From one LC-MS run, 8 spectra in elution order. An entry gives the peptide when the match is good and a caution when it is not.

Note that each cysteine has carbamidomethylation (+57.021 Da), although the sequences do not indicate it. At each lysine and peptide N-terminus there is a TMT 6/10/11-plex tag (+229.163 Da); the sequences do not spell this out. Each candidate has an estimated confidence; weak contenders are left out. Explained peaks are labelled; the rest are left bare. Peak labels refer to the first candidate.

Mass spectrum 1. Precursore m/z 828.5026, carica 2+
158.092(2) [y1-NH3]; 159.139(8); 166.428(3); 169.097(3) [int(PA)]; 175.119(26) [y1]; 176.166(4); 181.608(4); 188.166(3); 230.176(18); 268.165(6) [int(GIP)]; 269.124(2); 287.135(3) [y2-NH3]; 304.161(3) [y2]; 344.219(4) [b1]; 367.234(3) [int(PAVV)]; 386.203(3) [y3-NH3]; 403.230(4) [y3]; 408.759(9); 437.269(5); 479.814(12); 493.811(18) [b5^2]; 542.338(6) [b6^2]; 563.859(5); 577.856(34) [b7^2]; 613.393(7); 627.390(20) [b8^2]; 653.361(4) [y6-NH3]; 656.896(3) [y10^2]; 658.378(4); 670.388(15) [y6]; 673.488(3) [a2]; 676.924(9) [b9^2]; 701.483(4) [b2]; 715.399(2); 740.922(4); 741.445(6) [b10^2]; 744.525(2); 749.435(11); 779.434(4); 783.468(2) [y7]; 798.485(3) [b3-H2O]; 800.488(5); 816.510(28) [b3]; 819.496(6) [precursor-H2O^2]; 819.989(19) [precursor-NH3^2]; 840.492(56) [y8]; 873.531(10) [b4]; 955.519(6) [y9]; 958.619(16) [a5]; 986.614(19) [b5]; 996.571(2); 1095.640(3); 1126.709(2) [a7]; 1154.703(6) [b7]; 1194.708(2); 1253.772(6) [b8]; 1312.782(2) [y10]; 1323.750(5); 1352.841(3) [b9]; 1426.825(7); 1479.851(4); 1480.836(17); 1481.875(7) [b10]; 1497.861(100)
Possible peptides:
1. NKDGIPAVVER, probability 99%
Formula: C67[13C]8H128N18[15N]2O21; Error: +8.1 ppm; Backbone bonds with an ion: 10 of 10; Protein match: Large ribosomal subunit protein uL2 (rplB, P60424); Residues whose order the peaks leave open: none

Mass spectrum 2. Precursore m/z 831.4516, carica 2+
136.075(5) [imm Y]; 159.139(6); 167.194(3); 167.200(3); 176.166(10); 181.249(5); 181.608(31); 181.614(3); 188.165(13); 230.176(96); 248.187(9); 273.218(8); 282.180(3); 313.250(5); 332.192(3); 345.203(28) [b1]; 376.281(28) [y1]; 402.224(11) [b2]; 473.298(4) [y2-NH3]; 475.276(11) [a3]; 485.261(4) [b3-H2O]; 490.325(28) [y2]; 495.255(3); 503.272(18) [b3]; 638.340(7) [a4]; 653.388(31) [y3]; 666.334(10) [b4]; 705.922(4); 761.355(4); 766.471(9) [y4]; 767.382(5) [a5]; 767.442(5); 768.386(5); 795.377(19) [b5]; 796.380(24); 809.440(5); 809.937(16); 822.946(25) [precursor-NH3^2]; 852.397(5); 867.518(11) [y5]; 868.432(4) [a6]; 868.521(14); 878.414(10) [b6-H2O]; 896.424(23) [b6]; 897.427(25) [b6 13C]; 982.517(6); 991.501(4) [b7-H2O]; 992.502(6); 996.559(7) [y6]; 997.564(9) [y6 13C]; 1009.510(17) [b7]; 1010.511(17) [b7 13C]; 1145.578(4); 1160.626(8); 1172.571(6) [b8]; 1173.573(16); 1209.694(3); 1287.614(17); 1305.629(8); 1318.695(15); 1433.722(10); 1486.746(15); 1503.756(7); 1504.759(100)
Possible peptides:
1. DGTYETIYNK, probability 99%
Formula: C69[13C]8H118N14[15N]2O24; Error: +10.4 ppm; Backbone bonds with an ion: 9 of 9; Protein match: Putative ABC transporter arginine-binding protein 2 (artI, P30859); Residues whose order the peaks leave open: none

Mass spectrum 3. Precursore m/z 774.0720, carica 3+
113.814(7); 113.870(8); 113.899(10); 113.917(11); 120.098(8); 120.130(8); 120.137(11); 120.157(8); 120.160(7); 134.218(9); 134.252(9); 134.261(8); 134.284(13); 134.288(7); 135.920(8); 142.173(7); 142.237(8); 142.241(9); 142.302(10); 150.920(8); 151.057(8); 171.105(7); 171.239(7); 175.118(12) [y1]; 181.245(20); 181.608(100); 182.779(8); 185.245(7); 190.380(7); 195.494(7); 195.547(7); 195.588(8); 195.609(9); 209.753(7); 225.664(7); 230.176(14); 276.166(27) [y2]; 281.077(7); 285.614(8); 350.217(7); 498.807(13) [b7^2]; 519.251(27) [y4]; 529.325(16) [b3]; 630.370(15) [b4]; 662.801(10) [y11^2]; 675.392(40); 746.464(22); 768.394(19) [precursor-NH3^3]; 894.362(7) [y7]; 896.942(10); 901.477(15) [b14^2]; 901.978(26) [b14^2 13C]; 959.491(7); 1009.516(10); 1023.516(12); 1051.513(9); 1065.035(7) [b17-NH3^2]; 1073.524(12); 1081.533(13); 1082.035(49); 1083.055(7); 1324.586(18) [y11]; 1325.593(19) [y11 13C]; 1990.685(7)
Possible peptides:
1. GLETPLRPPVHEMDNETR, probability 90%
Formula: C96[13C]4H163N28[15N]O32S; Error: +4.2 ppm; Backbone bonds with an ion: 7 of 17; Protein match: GTP cyclohydrolase 1 (folE, P0A6T7); Residues whose order the peaks leave open: G1-E3, P5-R7, P8-H11, E12-D14, N15-E16

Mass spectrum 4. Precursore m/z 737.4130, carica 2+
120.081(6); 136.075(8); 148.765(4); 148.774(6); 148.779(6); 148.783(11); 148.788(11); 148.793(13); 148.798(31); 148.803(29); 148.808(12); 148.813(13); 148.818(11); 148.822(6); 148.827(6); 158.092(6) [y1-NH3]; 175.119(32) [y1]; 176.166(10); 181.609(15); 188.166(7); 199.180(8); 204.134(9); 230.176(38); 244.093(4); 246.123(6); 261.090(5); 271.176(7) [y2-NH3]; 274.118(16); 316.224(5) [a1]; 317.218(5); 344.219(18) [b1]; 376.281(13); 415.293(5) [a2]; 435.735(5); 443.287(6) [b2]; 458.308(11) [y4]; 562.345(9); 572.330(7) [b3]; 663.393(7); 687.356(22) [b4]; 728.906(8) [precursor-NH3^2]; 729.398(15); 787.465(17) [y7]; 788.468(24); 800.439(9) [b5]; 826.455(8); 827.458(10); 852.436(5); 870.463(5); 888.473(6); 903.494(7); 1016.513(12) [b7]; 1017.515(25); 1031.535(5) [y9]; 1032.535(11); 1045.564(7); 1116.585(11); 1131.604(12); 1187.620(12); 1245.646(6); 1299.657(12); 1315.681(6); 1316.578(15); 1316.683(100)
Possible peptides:
1. NVEDLSEVALR, probability 99%
Formula: C60[13C]4H109N16[15N]O22; Error: +5.2 ppm; Backbone bonds with an ion: 7 of 10; Protein match: L-lactate dehydrogenase (lldD, Q8XDF7); Residues whose order the peaks leave open: S6-E7, V8-L10

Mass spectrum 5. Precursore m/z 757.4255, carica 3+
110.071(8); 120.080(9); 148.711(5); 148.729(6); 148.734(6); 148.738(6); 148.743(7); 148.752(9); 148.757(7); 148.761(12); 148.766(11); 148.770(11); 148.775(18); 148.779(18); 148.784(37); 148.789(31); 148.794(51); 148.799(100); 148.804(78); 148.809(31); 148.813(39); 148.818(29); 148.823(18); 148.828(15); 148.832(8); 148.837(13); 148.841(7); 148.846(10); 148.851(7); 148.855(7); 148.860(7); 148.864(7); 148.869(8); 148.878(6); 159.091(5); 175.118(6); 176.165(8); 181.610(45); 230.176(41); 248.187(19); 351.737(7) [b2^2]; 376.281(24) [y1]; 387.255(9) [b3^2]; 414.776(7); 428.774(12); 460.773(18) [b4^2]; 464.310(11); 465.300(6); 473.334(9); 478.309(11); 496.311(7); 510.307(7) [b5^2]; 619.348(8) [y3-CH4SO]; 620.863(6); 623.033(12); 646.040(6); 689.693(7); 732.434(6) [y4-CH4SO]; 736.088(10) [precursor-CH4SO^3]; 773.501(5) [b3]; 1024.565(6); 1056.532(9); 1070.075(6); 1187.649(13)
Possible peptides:
1. KDAM(ox)VPMGGLLCM(ox)K, probability 50%
2. KDAM(ox)VPM(ox)GGLLCMK, probability 35%
The doubt is over which residue is modified.
Protein match: Tryptophanase (tnaA, Q8XB34)

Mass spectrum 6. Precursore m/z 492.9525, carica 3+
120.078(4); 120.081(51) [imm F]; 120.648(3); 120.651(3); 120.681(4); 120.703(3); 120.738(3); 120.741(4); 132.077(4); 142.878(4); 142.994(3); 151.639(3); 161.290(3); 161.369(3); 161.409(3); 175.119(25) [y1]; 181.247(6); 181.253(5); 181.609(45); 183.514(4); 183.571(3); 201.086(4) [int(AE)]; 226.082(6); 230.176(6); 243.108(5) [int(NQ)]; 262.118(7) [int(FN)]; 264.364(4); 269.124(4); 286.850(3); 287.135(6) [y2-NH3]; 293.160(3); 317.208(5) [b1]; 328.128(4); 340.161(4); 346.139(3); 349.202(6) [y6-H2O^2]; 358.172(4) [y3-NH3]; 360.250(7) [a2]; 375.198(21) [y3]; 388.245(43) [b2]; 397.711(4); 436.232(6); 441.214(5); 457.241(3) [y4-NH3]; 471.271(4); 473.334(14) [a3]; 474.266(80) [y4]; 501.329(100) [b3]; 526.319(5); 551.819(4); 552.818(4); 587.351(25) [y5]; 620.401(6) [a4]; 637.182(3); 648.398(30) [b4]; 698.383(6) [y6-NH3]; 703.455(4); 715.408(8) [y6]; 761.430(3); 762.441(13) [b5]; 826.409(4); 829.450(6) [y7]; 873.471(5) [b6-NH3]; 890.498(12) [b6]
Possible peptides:
1. SALFNQIVAER, probability 99%
Formula: C63[13C]4H110N17[15N]O19; Error: +3.9 ppm; Backbone bonds with an ion: 9 of 10; Protein match: tRNA pseudouridine synthase D (truD, Q8X7Y6); Residues whose order the peaks leave open: A9-E10

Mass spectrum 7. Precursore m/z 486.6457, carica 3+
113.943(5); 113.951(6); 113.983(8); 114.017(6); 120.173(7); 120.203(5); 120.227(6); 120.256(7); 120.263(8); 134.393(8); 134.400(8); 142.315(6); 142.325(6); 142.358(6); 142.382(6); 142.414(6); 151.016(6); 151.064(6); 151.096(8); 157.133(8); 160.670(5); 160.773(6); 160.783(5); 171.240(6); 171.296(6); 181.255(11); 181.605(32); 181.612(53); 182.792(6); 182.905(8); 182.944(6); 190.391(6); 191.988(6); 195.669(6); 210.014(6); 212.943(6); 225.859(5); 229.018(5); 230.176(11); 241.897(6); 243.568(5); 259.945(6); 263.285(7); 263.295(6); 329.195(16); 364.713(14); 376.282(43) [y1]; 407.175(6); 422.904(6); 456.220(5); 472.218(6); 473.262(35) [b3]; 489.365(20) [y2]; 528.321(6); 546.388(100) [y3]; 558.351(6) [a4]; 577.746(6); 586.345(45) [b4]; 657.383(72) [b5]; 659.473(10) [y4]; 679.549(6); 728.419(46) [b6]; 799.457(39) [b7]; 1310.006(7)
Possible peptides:
1. AGDIAAAIGLK, probability 99%
Formula: C60[13C]8H118N14[15N]2O18; Error: +9.2 ppm; Backbone bonds with an ion: 8 of 10; Protein match: Elongation factor G (fusA, P0A6N0); Residues whose order the peaks leave open: A1-D3

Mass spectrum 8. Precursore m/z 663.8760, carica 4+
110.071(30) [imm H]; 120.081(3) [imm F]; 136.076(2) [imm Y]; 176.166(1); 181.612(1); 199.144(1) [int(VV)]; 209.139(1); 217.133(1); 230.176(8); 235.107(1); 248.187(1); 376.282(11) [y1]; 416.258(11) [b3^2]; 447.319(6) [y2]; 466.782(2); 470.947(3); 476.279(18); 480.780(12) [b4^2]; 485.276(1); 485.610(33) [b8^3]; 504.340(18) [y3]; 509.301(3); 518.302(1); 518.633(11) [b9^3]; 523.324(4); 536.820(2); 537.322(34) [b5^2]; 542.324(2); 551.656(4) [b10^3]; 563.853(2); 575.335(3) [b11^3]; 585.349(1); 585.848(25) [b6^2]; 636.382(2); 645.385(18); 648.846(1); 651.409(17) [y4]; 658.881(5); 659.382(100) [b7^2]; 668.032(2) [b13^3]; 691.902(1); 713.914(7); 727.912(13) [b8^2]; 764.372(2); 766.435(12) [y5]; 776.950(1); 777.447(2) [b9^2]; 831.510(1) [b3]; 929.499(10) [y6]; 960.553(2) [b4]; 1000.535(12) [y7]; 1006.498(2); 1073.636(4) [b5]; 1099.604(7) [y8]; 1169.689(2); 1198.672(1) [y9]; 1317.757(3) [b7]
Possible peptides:
1. KEDELPFHVVAYDFGAK, probability 99%
Formula: C116[13C]12H193N24[15N]3O33; Error: +6.8 ppm; Backbone bonds with an ion: 14 of 16; Protein match: Carbamoyl phosphate synthase small chain (carA, P0A6F2); Residues whose order the peaks leave open: K1-D3

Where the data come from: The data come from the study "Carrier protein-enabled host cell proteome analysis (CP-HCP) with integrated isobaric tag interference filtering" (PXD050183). Species of origin: Escherichia coli. Experimental condition: strain: DH5-alpha; material: cell lysate digest; medium: LB broth. The digest was prepared with trypsin. The spectra come from Orbitrap Fusion, and fragmentation was by HCD.